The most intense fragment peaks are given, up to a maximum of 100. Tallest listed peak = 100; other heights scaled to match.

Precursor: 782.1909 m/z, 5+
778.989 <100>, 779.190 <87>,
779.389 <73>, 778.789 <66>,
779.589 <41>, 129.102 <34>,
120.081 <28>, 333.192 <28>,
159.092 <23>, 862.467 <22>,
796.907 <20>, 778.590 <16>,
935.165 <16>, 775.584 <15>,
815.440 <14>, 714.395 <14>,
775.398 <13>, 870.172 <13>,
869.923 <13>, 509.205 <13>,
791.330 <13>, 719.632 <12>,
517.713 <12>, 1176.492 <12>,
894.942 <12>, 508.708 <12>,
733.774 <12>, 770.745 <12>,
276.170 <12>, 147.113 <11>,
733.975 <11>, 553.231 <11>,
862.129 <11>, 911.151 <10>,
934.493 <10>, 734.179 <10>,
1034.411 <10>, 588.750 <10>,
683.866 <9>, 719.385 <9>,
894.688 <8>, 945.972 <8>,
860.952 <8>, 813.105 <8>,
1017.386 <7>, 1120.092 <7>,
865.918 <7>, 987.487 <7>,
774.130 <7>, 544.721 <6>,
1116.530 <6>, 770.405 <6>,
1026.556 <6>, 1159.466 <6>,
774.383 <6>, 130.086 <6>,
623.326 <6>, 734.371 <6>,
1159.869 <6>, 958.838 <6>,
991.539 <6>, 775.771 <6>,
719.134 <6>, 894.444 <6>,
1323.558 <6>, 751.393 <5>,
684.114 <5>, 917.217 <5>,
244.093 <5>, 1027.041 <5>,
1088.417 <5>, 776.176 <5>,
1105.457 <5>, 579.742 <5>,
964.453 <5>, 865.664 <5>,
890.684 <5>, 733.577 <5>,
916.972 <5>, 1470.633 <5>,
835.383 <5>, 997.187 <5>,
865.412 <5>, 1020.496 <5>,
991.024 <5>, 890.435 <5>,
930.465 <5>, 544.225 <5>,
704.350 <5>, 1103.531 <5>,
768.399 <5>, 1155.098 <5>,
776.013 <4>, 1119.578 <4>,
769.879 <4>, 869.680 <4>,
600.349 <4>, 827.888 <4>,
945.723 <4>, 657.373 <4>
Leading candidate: QDFREDQDAAFFKAWAIFKGKYKEGDTGGPAVWK
Certainty: 99%
Molecular formula: C182H260N46O51; Precursor mass error: +0.4 ppm; Share of listed intensity explained: 73%; From protein: Interferon regulatory factor 9 (IRF9, Q00978); Protein's organism: Homo sapiens; Neutral mass: 3905.918 Da
Peak identities: F immonium at 120.081; y1-H2O at 129.102; y1-NH3 at 130.086; y1 at 147.113; W immonium at 159.092; b2 at 244.093; int(FK) at 276.170; y2 at 333.192; b8-H2O^2+ at 508.708; b8-NH3^2+ at 509.205; b8^2+ at 517.713; b9-H2O^2+ at 544.225; b9-NH3^2+ at 544.721; b9^2+ at 553.231; b10-H2O^2+ at 579.742; b10^2+ at 588.750; y5 at 600.349; y17^3+ at 623.326; y6 at 657.373; y13^2+ at 704.350; y7 at 714.395; y32^5+ at 733.577; y32^5+ M+1 at 733.774; y32^5+ M+2 at 733.975; y32^5+ M+3 at 734.179; y14^2+ at 768.399; y21^3+ at 770.405; y21^3+ M+1 at 770.745; precursor-H2O^5+ at 778.590; precursor-NH3^5+ at 778.789; precursor-NH3^5+ M+1 at 778.989; precursor-NH3^5+ M+2 at 779.190; precursor-NH3^5+ M+3 at 779.389; b6 at 791.330; y15^2+ at 796.907; y22^3+ at 813.105; y8 at 815.440; b14^2+ at 835.383; y16^2+ at 860.952; y23^3+ at 862.129; y23^3+ M+1 at 862.467; y24^3+ at 911.151; y9 at 930.465; y17^2+ at 934.493; y10 at 987.487; y18^2+ at 991.024; b8-NH3 at 1017.386; b17^2+ at 1020.496; y19^2+ at 1026.556; b8 at 1034.411; b9-NH3 at 1088.417; b9 at 1105.457; y11 at 1116.530; y20^2+ at 1119.578; y21^2+ at 1155.098; b10-NH3 at 1159.466; b10 at 1176.492; b11 at 1323.558; b12 at 1470.633

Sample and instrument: The sample analysed here came from Homo sapiens. Enzyme: trypsin. The peptide ions were fragmented by HCD.